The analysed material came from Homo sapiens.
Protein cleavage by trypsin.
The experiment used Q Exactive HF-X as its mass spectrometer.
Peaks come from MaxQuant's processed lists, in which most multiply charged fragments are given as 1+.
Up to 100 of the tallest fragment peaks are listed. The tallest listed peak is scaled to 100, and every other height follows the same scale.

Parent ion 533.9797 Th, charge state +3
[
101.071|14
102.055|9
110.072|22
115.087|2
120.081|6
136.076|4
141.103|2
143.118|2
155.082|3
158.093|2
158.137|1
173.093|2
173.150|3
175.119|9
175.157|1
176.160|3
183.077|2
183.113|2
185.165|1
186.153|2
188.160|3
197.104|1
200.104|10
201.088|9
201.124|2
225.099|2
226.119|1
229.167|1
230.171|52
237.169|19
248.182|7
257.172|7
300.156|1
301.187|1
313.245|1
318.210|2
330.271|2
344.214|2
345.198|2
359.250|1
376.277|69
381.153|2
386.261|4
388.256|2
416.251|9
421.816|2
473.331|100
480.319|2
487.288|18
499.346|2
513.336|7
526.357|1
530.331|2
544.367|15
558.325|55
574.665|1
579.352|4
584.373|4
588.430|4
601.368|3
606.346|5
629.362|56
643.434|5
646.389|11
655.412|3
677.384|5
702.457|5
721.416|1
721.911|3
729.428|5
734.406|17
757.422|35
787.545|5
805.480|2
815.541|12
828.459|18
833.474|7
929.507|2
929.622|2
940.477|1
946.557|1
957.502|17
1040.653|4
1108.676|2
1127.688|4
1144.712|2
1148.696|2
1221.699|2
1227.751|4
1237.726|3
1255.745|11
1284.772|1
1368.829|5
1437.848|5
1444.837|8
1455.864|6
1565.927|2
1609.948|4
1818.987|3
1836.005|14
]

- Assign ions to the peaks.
  473.331 y2
376.277 y1
629.362 b4
558.325 b3
230.171 cleaved tag
757.422 b5
237.169 y2^2
487.288 b2
828.459 b6
957.502 b7
544.367 y3
101.071 imm Q
200.104 AQ internal
201.088 AE internal
102.055 imm E
416.251 b1
729.428 a5
643.434 y4
601.368 a4
183.077 AE-18 internal
173.093 AE-28 internal
530.331 a3
388.256 a1
929.507 a7
359.250 y1-17
300.156 AEV internal
526.357 y3-18
940.477 b7-17

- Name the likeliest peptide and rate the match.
  [TMT6plex]-WAAAQAEVAPK[TMT6plex] - very strong

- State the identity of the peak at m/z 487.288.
  m/z: 487.288 | Ion: b2 | Description: the first 2 residues (WA), charge 1+

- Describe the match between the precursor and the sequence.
  The calculated m/z comes out at 533.9802, for an error of -0.8 ppm.